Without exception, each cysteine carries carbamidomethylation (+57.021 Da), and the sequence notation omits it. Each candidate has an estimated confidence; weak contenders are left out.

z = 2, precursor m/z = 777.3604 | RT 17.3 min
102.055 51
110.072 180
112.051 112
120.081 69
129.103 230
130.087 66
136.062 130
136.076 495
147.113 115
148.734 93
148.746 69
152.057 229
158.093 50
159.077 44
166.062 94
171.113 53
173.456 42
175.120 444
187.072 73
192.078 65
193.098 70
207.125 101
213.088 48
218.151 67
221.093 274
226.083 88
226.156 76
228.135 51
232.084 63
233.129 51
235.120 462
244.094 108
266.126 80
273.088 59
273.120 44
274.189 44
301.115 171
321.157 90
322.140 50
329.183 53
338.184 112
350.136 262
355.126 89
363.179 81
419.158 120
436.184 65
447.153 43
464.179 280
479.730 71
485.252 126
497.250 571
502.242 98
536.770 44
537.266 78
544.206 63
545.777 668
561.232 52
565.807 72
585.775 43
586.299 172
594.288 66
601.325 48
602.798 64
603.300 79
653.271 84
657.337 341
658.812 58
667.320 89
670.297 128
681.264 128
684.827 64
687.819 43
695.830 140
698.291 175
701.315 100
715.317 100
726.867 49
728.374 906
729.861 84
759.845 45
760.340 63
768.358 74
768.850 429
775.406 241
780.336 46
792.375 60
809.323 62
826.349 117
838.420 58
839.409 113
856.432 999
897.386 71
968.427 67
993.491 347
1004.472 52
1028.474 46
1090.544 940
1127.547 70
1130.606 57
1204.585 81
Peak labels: {"175.120": "y1 +R", "338.184": "y2 +Y", "485.252": "y3 +F", "586.299": "y4 +T", "657.337": "y5 +A", "728.374": "y6 +A", "856.432": "y7 +Q", "993.491": "y8 +H", "497.250": "y8^2", "1090.544": "y9 +P", "545.777": "y9^2", "1204.585": "y10 +N", "602.798": "y10^2", "667.320": "y11^2 +E", "695.830": "y12^2 +G", "221.093": "b2 +YG", "350.136": "b3 +E", "464.179": "b4 +N", "561.232": "b5 +P", "698.291": "b6 +H", "826.349": "b7 +Q", "897.386": "b8 +A", "968.427": "b9 +A", "158.093": "y1-NH3", "321.157": "y2-NH3", "838.420": "y7-H2O", "839.409": "y7-NH3", "536.770": "y9-H2O^2", "537.266": "y9-NH3^2", "594.288": "y10-NH3^2", "658.812": "y11-NH3^2", "447.153": "b4-NH3", "544.206": "b5-NH3", "681.264": "b6-NH3", "809.323": "b7-NH3", "193.098": "a2", "322.140": "a3", "436.184": "a4", "670.297": "a6", "768.358": "precursor-H2O^2", "768.850": "precursor-NH3^2", "159.077": "internal GE-CO", "187.072": "internal GE", "207.125": "internal PH-CO", "226.083": "internal EN-H2O", "235.120": "internal PH", "244.094": "internal EN", "266.126": "internal HQ", "301.115": "internal GEN", "363.179": "internal PHQ", "102.055": "immonium E", "110.072": "immonium H", "120.081": "immonium F", "136.076": "immonium Y", "603.300": "y10^2 iso1"}
Proposed sequence: YGENPHQAATFYR, near certain
Modifications: none
Elemental formula: C70H96N20O21
Mass error: +0.2 ppm
Matched intensity: 75%
Bonds covered: 12 of 12
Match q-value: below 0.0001
Observed mass: 1552.706 Da

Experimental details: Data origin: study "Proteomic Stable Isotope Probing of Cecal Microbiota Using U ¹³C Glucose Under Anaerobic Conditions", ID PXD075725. Conditions of this sample: organism: mouse cecal microbiota; treatment: 100% U-13C glucose labelling; medium: deoxygenated M9 medium with 0.3 g/L sodium thioglycolate; setting: anaerobic incubation. The protease used was trypsin. Acquisition: HCD on Orbitrap Fusion Lumos.